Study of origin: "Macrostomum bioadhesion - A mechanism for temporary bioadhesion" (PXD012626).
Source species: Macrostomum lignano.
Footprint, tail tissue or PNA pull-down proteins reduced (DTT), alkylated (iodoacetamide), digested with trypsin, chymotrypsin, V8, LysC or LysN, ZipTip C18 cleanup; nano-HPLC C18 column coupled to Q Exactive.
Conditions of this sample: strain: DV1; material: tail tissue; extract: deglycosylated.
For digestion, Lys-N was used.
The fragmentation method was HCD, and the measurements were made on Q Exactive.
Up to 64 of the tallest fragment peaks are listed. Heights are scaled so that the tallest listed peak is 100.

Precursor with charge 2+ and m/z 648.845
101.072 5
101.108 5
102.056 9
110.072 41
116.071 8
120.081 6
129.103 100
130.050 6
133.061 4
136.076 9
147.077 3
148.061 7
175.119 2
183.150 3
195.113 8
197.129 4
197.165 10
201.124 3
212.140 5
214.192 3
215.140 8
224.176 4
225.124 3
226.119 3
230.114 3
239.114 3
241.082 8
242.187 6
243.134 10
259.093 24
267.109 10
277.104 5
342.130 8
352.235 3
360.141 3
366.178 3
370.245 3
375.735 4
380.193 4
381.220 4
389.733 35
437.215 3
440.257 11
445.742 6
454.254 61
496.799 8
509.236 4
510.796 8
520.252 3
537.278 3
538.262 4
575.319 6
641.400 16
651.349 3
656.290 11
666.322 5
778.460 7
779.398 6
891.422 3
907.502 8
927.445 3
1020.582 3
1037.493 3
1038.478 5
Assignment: KIQTAVHEIEE
Probability: 0.99
Other possibilities: nothing close
Modified residues: none
Molecular formula: C56H93N15O20
Calculated monoisotopic mass: 1295.6721 Da
Observed mass: 1295.675 Da
Residues whose order the peaks leave open: K1-I2, T4-V6
Annotation:
101.072 5 imm(Q)
101.108 5 a1
102.056 9 imm(E)
110.072 41 imm(H)
116.071 8 ?
120.081 6 ?
129.103 100 ?
130.050 6 y1-H2O
133.061 4 ?
136.076 9 ?
147.077 3 ?
148.061 7 y1
175.119 2 ?
183.150 3 ?
195.113 8 ?
197.129 4 ?
197.165 10 ?
201.124 3 ?
212.140 5 ?
214.192 3 a2
215.140 8 internal EI-CO
224.176 4 b2-H2O
225.124 3 internal EI-H2O
226.119 3 ?
230.114 3 internal QT
239.114 3 internal HE-CO
241.082 8 ?
242.187 6 b2
243.134 10 internal EI
259.093 24 y2-H2O
267.109 10 internal HE
277.104 5 y2
342.130 8 ?
352.235 3 b3-H2O
360.141 3 ?
366.178 3 internal VHE
370.245 3 b3
375.735 4 ?
380.193 4 internal HEI
381.220 4 b7-NH3^2
389.733 35 b7^2
437.215 3 internal AVHE
440.257 11 ?
445.742 6 b8-NH3^2
454.254 61 b8^2
496.799 8 ?
509.236 4 internal HEIE
510.796 8 b9^2
520.252 3 ?
537.278 3 ?
538.262 4 ?
575.319 6 b10^2
641.400 16 b6
651.349 3 ?
656.290 11 y5
666.322 5 ?
778.460 7 b7
779.398 6 ?
891.422 3 ?
907.502 8 b8
927.445 3 y8
1020.582 3 b9
1037.493 3 y9-H2O
1038.478 5 y9-NH3